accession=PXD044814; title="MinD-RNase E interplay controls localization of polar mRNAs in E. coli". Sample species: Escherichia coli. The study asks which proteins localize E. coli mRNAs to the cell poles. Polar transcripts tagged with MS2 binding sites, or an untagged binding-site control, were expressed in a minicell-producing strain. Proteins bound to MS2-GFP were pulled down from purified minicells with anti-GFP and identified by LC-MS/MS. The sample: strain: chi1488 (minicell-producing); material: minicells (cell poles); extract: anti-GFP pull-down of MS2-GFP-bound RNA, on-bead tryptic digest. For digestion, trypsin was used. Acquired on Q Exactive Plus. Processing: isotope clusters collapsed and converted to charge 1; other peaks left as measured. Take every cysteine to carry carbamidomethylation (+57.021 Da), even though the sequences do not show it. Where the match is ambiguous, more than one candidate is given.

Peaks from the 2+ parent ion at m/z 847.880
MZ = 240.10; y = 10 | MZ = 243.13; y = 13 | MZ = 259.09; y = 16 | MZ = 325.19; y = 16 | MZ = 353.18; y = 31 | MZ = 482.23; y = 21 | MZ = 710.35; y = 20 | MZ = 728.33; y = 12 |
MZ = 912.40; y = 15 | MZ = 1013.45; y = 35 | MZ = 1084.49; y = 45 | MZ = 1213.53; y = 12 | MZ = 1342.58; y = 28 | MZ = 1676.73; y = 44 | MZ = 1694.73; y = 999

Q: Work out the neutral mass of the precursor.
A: Result 1693.745 Da; calc: (m/z − 1.00728) × 2.

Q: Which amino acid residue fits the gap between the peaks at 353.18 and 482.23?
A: The peaks are 129.05 apart, matching glutamate (E) with residue mass 129.04.

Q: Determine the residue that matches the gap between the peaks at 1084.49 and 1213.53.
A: The distance between the peaks is 129.04, which fits the residue mass of glutamate (E), 129.04.

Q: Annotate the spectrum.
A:
y_9	1084.49
y_8	1013.45
b_3	353.18
y_11	1342.58
b_4	482.23
y_5	710.35
a_3	325.19
y_7	912.40
y_10	1213.53
y_12 2+	728.33
b_2	240.10

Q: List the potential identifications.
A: [Gln->pyro-Glu]-QQIEEATSDYDREK (confident, 99%)